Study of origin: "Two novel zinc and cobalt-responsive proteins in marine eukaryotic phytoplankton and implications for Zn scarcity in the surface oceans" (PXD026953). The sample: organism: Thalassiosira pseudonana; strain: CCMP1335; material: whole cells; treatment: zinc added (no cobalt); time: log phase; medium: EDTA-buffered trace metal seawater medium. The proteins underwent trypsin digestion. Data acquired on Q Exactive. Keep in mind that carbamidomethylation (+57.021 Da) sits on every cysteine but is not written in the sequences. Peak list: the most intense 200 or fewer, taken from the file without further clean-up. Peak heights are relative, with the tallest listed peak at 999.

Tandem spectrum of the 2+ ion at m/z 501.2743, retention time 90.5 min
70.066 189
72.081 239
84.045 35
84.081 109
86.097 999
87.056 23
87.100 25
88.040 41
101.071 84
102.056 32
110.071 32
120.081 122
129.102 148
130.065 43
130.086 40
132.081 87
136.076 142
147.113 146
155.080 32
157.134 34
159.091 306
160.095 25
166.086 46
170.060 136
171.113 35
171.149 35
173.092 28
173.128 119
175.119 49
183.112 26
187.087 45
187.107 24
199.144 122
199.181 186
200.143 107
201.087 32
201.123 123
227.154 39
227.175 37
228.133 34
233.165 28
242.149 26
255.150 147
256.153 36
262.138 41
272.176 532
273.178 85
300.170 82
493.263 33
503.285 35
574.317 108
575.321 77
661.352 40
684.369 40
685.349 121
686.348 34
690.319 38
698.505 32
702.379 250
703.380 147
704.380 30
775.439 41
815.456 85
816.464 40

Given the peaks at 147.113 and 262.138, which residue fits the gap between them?
It works out to 115.025, which fits aspartate (D) (residue mass 115.027).

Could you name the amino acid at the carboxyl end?
K = lysine.

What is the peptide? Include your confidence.
WIQALQDK
Reliability: 0.99
Could also be: nothing close

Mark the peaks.
147.113	y(1)
262.138	y(2)
503.285	y(4)
574.317	y(5)
702.379	y(6)
815.456	y(7)
300.170	b(2)
129.102	y(1)-H2O
130.086	y(1)-NH3
684.369	y(6)-H2O
685.349	y(6)-NH3
272.176	a(2)
242.149	IQ internal
84.045	Q-NH3 immonium
84.081	K-NH3 immonium
86.097	L/I immonium
88.040	D immonium
101.071	Q immonium
159.091	W immonium
87.100	L/I immonium isotope
160.095	W immonium isotope
273.178	a(2) isotope
575.321	y(5) isotope
686.348	y(6)-NH3 isotope
703.380	y(6) isotope
704.380	y(6) 2nd isotope
816.464	y(7) isotope

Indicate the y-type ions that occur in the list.
y1, y2, y4, y5, y6 and y7.

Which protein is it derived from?
Citrate synthase (CSN1, B8CEG2, Thalassiosira pseudonana), residues 314 to 321.

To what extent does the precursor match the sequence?
Referenced to the computed m/z of 501.2744, the error is -0.1 ppm.